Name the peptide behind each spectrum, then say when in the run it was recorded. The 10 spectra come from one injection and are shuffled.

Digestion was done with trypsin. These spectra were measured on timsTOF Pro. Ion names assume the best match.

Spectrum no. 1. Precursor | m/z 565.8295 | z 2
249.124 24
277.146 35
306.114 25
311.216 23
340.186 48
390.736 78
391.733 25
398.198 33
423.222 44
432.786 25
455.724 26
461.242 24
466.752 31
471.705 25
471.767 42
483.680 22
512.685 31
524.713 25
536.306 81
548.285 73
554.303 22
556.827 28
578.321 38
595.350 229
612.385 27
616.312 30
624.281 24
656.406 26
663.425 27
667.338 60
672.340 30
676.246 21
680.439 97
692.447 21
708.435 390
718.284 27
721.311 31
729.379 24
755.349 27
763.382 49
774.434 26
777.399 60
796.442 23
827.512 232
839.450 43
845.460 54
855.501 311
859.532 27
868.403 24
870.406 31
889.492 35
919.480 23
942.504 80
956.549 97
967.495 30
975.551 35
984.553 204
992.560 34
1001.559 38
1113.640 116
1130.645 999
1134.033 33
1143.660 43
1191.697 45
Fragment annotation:
ion	m/z
internal LPE	340.186
y3	423.222
y4	536.306
p-18^2	556.827
b5-17	578.321
b5	595.350
a6	680.439
b6	708.435
a7	827.512
b7	855.501
y8-18	956.549
b8	984.553
p	1130.645
Match: RVLPELFEK (90%)
tR = 45.5 min

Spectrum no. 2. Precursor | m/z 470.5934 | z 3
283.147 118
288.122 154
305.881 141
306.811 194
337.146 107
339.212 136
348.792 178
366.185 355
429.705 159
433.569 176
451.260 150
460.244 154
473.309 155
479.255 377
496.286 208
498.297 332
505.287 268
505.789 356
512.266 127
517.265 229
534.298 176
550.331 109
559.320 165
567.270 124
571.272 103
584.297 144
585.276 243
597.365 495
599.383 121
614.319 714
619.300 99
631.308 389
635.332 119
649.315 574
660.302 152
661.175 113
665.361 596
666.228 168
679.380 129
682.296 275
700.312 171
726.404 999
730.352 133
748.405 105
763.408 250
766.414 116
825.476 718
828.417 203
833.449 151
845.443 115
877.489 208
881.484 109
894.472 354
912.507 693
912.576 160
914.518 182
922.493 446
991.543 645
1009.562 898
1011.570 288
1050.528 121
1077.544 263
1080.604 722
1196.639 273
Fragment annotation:
ion	m/z
internal VHIT	451.260
internal EVHI	479.255
y9-18^2	496.286
y4	498.297
y9^2	505.287
internal PSVEV	512.266
b6-18	567.270
b6	585.276
y5	597.365
y6	726.404
y7	825.476
y8	912.507
y9-18	991.543
y9	1009.562
y10	1080.604
Match: ITDAPSVEVHITK (99%)
tR = 37.0 min

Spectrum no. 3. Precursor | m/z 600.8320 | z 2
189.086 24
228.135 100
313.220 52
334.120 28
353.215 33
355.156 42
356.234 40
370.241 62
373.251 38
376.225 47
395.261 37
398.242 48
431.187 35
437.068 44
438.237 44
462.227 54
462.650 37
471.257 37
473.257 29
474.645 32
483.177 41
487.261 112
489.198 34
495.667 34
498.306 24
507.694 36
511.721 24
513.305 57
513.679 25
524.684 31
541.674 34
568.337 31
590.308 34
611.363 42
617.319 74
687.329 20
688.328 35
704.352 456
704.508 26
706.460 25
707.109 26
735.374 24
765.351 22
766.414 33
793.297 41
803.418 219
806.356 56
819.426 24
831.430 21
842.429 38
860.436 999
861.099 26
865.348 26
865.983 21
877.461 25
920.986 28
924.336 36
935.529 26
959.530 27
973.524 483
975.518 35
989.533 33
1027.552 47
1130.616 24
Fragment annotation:
ion	m/z
b3	228.135
y3-17	356.234
a5	370.241
y3	373.251
b5	398.242
y4-17	471.257
y9^2	487.261
y5	617.319
y6-17	687.329
y6	704.352
y7	803.418
y8-18	842.429
y8	860.436
y9	973.524
Match: AGVIGVSEDVVR (99%)
tR = 45.9 min

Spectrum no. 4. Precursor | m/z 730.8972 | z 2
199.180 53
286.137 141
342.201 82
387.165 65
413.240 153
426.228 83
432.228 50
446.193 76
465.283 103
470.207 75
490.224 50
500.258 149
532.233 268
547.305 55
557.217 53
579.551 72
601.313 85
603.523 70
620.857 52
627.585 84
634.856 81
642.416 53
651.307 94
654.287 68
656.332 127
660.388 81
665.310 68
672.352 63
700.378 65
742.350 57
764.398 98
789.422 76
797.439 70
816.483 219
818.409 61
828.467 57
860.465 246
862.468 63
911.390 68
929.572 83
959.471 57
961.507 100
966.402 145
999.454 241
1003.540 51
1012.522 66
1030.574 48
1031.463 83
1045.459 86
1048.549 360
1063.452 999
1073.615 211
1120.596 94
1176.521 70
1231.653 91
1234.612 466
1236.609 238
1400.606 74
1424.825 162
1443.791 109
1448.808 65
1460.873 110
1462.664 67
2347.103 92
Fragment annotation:
ion	m/z
a2	199.180
b3	342.201
b4	413.240
y5	547.305
b6	601.313
y6	660.388
b7	672.352
y7	789.422
y8	860.465
y9	961.507
y10	1048.549
y12	1234.612
Match: LIDASTAEIVETAK (99%)
tR = 53.3 min

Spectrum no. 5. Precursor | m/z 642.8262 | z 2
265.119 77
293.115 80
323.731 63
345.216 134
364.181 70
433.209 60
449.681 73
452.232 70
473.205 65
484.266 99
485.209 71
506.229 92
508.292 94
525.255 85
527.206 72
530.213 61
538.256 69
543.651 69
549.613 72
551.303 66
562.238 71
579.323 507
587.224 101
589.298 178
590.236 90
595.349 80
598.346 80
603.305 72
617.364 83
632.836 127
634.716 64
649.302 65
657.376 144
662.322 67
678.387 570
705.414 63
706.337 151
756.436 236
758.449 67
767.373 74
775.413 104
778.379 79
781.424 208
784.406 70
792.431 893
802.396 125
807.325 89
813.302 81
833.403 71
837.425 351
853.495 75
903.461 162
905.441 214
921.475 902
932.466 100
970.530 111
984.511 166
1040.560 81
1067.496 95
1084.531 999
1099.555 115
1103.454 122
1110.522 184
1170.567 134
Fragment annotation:
ion	m/z
y3	345.216
b3	364.181
y8-18^2	452.232
y4	508.292
y5	579.323
b5-17	590.236
y6	678.387
b6	706.337
y7-17	775.413
y7	792.431
y8-18	903.461
y8	921.475
y9-17	1067.496
y9	1084.531
b10	1110.522
Match: SIYENVAYGLR (99%)
tR = 53.0 min

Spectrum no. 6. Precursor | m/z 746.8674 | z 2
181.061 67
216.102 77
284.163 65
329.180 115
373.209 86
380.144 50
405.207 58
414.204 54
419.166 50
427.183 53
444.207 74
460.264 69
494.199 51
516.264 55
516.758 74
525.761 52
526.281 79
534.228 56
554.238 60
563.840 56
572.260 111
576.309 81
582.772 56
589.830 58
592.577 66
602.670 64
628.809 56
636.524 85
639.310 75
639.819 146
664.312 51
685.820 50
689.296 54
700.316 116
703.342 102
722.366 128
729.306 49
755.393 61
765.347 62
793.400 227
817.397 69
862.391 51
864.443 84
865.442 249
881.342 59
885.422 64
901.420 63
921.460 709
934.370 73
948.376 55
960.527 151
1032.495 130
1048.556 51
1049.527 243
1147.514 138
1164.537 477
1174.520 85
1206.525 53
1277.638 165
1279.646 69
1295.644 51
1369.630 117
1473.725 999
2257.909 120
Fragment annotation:
ion	m/z
b2	216.102
b3	329.180
b4-17	427.183
b4	444.207
y4	460.264
y10-18^2	516.264
y10-17^2	516.758
b5	572.260
y11^2	582.772
y12^2	639.310
b7	700.316
y13^2	703.342
y6	722.366
y7	793.400
y8	864.443
b9-17	901.420
y9	921.460
y10-17	1032.495
y10	1049.527
y11-17	1147.514
y11	1164.537
y12	1277.638
Match: SQLDQGAAFDELAK (99%)
tR = 52.1 min

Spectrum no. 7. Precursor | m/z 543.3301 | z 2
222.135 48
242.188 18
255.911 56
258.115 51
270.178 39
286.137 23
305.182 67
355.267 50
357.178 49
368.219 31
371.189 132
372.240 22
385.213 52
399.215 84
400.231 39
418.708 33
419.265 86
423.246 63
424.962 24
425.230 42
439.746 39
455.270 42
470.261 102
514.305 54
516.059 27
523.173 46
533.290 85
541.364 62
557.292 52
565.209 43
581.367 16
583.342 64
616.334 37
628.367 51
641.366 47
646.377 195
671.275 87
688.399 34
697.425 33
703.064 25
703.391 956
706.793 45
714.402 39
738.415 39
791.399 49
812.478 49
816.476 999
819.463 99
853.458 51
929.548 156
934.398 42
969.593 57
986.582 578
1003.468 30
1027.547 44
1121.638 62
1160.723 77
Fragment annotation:
ion	m/z
a3	242.188
b3	270.178
internal GLD	286.137
y3	305.182
y8-17^2	400.231
y5	533.290
y6-18	628.367
y6	646.377
y7	703.391
y8	816.476
y9	929.548
y10	986.582
Match: VGIIGLDIASK (99%)
tR = 64.1 min

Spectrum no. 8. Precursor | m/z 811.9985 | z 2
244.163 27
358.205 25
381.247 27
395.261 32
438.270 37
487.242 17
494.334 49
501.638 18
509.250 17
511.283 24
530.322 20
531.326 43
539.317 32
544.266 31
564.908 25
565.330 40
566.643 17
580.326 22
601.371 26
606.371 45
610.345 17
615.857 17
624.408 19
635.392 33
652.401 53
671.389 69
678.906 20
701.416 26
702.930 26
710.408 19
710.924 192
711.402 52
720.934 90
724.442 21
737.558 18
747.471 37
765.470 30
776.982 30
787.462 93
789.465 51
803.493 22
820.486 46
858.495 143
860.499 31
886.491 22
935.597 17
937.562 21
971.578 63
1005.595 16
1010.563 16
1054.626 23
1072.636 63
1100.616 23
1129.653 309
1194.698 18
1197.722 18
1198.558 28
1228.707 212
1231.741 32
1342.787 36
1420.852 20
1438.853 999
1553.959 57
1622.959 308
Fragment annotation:
ion	m/z
y2	244.163
internal ATGK	358.205
b4	395.261
b5	494.334
y5	530.322
y12^2	565.330
y6	601.371
a7	624.408
b7	652.401
y15-18^2	710.924
b8-18	747.471
b8	765.470
y8	787.462
p-17^2	803.493
y9	858.495
y10	971.578
y11-18	1054.626
y11	1072.636
y12	1129.653
b13	1194.698
y13	1228.707
y15-18	1420.852
y15	1438.853
Match: AIPLVGTIASVATGKPK (99%)
tR = 69.1 min

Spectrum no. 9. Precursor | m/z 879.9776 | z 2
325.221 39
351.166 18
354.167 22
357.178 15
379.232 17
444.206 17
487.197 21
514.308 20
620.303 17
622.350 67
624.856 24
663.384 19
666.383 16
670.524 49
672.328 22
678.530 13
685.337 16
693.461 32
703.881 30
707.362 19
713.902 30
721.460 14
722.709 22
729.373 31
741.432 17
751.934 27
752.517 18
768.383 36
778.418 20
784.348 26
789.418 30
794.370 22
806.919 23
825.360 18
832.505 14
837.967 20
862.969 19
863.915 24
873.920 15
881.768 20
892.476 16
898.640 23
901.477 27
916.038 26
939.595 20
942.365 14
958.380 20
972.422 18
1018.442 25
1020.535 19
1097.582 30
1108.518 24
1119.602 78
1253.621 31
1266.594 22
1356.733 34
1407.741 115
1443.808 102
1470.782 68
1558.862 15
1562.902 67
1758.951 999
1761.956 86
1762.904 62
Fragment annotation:
ion	m/z
b6-18	622.350
y6	663.384
y13-17^2	713.902
y7	778.418
b15^2	806.919
y9	1020.535
y10	1119.602
b12	1356.733
y13	1443.808
b13	1470.782
y14	1558.862
p	1758.951
Match: SLDPVKVEIDFINAAK (99%)
tR = 82.3 min

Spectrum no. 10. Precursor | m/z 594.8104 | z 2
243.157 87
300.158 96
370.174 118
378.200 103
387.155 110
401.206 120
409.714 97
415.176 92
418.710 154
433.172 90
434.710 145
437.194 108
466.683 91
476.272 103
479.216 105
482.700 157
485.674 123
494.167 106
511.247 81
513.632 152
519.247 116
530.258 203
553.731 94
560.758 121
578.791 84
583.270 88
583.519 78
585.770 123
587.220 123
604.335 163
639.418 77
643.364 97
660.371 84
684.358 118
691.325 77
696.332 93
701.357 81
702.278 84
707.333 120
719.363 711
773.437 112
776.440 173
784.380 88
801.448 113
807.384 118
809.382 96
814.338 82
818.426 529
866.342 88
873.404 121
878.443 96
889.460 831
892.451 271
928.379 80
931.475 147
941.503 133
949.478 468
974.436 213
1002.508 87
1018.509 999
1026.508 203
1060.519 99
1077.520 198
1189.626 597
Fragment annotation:
ion	m/z
b3	300.158
y7-17^2	401.206
y7^2	409.714
internal EAVD	415.176
y4	476.272
y5	604.335
y6-18	701.357
y6	719.363
y7	818.426
y8	889.460
y9	1018.509
Match: AVEAVDQSITR (99%)
tR = 26.7 min